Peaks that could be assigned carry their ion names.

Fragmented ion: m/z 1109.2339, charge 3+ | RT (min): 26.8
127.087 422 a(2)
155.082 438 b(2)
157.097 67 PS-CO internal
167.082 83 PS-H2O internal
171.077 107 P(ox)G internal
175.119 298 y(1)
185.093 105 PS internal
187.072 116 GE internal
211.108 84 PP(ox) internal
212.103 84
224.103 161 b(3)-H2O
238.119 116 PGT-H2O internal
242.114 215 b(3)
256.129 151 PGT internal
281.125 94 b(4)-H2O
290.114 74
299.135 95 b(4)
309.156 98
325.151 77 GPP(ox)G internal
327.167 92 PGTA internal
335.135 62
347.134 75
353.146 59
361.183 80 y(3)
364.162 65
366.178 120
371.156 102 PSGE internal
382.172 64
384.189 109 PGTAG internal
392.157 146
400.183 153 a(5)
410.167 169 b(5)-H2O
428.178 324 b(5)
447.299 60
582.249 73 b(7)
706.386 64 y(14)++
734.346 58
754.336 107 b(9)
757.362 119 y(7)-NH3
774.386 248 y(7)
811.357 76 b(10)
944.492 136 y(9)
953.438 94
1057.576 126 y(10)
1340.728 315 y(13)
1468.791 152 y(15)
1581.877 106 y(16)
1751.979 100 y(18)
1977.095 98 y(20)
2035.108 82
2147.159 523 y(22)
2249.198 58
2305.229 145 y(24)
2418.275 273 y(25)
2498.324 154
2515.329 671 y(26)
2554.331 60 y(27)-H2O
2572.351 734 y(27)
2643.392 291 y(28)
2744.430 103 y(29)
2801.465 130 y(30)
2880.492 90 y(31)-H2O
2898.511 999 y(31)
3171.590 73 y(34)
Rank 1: GPSGEPGTAGPP(ox)GTP(ox)GPQGLLGAP(ox)GILGLP(ox)GSRGER
Conf.: 65%
Alternatives: something unlisted (confidence 35%)
Observed mass: 3324.680 Da

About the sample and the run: The sample was sourced from Equus caballus. Recorded for this sample: material: superficial digital flexor tendon fascicles; time: 1-2 years. Digestion of the proteins employed trypsin. The instrument in this experiment was Q Exactive.